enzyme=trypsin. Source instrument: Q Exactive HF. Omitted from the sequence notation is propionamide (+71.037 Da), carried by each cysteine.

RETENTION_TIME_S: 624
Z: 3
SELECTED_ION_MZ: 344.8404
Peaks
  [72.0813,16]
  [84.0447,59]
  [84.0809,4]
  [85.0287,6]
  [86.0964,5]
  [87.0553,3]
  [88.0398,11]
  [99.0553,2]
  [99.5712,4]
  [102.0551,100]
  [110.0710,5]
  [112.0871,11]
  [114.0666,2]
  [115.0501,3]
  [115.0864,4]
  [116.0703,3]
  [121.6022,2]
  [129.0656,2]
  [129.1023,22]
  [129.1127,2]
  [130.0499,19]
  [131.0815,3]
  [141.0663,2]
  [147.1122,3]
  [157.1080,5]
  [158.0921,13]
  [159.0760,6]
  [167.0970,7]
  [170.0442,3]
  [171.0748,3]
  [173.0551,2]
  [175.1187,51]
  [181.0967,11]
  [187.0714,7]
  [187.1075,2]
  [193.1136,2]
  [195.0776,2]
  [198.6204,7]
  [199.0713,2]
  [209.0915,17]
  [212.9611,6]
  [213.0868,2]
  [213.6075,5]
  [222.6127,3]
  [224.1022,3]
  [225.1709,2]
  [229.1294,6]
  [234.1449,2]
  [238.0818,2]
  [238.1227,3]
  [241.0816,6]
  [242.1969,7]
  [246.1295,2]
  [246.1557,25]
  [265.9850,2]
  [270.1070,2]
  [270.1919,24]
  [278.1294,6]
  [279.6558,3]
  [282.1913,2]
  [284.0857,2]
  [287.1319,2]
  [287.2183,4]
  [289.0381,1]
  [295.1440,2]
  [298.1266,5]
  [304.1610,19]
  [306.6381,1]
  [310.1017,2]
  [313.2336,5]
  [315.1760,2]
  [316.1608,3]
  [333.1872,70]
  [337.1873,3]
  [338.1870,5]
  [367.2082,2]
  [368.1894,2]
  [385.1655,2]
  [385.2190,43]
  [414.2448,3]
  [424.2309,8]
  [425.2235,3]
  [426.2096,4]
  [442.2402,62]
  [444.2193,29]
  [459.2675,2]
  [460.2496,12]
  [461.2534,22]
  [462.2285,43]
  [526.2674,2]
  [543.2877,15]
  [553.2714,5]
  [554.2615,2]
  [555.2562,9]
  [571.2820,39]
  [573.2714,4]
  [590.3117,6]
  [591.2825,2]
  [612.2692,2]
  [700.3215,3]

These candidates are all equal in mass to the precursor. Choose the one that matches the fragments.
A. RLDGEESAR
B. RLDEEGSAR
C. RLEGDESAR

A

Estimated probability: 99%
Fragment ions: imm. E (102.06), y3 (333.19), b4 (442.24), imm. E-H2O (84.04), y1 (175.12), b3 (385.22), y4 (462.23), b5 (571.28), y4-H2O (444.22), y2 (246.16), b2 (270.19), a5 (543.29), y1-NH3 (158.09), imm. R-NH3 (112.09), imm. D (88.04), b4-H2O (424.23), y3++ (167.10), internal GE (187.07), a2 (242.20), internal SA (159.08), y2-NH3 (229.13), y1-H2O (157.11), imm. L/I (86.10), b5-H2O (553.27), b6 (700.32), y4-H2O++ (222.61), a4 (414.24), internal SA-CO (131.08), y3-NH3 (316.16), b3-NH3 (368.19), b5-NH3 (554.26), a1 (129.11), y3-H2O (315.18), b3++ (193.11), internal DG (173.06), b3-H2O (367.21), y5-H2O++ (287.13), internal SA-H2O (141.07)